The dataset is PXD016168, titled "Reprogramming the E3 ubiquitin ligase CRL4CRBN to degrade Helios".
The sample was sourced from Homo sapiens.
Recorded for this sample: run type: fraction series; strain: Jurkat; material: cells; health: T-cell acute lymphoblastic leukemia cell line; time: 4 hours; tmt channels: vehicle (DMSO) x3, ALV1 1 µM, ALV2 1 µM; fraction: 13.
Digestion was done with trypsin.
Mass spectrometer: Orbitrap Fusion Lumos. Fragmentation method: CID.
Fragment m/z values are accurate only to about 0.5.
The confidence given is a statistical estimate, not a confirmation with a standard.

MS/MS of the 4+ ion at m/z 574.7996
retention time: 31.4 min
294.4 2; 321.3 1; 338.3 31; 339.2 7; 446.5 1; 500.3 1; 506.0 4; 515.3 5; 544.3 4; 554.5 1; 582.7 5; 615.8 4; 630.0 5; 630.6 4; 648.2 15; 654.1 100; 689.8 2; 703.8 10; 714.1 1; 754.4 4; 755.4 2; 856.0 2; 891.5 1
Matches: {"(tmt)-K(tmt)PSTSGQNFHSDVDYR": "secure"}
Mods: a TMT 6/10/11-plex tag on the N-terminus and a TMT 6/10/11-plex tag on K1
Chemical formula: C94[13C]8H156N26[15N]2O32
Calculated mass: 2295.1650 Da
Precursor mass error: +1.9 ppm
Share of listed intensity explained: 75%
Bond coverage: 5 of 15
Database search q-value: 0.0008
Source protein: OTU domain-containing protein 4 (OTUD4, Q01804)
Protein positions: 347-362
Fragment ions:
294.4 2 "unknown"; 321.3 1 "unknown"; 338.3 31 "y2"; 339.2 7 "unknown"; 446.5 1 "unknown"; 500.3 1 "unknown"; 506.0 4 "unknown"; 515.3 5 "b10 3+"; 544.3 4 "b11 3+"; 554.5 1 "unknown"; 582.7 5 "b12 3+"; 615.8 4 "unknown"; 630.0 5 "b8 2+"; 630.6 4 "unknown"; 648.2 15 "unknown"; 654.1 100 "b14 3+"; 689.8 2 "unknown"; 703.8 10 "b9 2+ or y12-H2O 2+"; 714.1 1 "unknown"; 754.4 4 "unknown"; 755.4 2 "unknown"; 856.0 2 "unknown"; 891.5 1 "unknown"